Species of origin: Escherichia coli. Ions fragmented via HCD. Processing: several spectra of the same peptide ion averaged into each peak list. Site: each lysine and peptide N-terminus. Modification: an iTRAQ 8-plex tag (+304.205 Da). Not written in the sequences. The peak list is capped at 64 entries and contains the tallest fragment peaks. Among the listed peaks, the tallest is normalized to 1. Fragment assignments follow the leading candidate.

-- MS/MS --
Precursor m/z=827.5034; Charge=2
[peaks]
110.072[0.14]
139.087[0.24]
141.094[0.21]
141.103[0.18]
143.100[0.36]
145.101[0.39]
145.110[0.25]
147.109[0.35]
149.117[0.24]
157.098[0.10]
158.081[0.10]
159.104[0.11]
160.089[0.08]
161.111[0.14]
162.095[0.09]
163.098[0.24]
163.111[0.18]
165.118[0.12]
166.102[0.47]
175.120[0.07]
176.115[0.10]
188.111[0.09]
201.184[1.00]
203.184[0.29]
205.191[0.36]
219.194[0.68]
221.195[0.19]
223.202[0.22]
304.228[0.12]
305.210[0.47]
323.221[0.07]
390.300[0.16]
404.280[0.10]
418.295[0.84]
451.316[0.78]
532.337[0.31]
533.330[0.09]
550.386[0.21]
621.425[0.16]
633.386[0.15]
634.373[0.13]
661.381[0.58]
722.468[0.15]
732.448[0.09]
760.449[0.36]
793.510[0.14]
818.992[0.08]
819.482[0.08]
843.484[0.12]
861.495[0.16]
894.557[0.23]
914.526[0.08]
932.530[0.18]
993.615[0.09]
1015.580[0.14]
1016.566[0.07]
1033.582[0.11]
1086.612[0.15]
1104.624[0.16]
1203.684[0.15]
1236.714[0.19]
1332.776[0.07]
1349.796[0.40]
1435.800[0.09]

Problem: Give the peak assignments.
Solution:
tag ion 305.210
a1 390.300
b1 418.295
y1 451.316
b2 532.337
y2 550.386
y3 621.425
a3 633.386
b3 661.381
y4 722.468
a4 732.448
b4 760.449
y5 793.510
prec-NH3++ 818.992
prec-NH3++ iso1 819.482
b5-H2O 843.484
b5 861.495
y6 894.557
b6-H2O 914.526
b6 932.530
y7 993.615
b7-H2O 1015.580
b7-NH3 1016.566
b7 1033.582
b8-H2O 1086.612
b8 1104.624
b9 1203.684
y9 1236.714

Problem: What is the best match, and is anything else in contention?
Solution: INEVTATAVK (prob. 99%)

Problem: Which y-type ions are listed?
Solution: y1, y2, y3, y4, y5, y6, y7 and y9.

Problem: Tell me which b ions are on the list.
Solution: b1, b2, b3, b4, b5, b6, b7, b8 and b9.